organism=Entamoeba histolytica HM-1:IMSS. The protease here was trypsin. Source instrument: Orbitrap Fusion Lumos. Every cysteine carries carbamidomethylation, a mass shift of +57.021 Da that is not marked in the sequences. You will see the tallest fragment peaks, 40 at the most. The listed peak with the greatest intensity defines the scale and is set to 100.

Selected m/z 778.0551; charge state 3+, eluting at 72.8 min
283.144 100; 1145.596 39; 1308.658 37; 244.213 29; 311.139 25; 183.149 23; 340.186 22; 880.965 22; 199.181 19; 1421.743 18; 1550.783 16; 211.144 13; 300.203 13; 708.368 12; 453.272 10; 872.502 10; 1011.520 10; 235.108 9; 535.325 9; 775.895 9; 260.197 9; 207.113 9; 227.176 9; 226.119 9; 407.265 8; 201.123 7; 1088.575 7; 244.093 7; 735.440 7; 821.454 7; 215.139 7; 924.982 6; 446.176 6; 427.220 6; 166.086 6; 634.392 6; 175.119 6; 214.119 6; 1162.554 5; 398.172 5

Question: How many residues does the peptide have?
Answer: 20 residues.

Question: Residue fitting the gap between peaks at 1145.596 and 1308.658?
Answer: A residue mass of 163.063, that of tyrosine (Y), matches the observed gap of 163.062.

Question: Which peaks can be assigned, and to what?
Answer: a2 283.14; y10 1145.60; y11 1308.66; b2 311.14; internal PI-28 183.15; internal PIE 340.19; y15^2+ 880.97; y12 1421.74; y13 1550.78; internal PI 211.14; internal PIEL 453.27; y7 872.50; y18^2+ 1011.52; internal FS 235.11; y4 535.33; y13^2+ 775.90; y2 260.20; internal FS-28 207.11; y3 407.27; internal TV 201.12; y9 1088.58; y6 735.44; internal SPIE 427.22; y5 634.39; b3 398.17

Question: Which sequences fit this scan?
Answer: YFSSSPIELYGSEHTVQFLK
Reliability: confident
Could also be: none close

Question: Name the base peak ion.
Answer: The peak at m/z 283.144 is assigned to a2, which represents the first 2 residues (YF), charge 1+, minus CO.

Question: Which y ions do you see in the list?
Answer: y2, y3, y4, y5, y6, y7, y9, y10, y11, y12, y13, y15 and y18.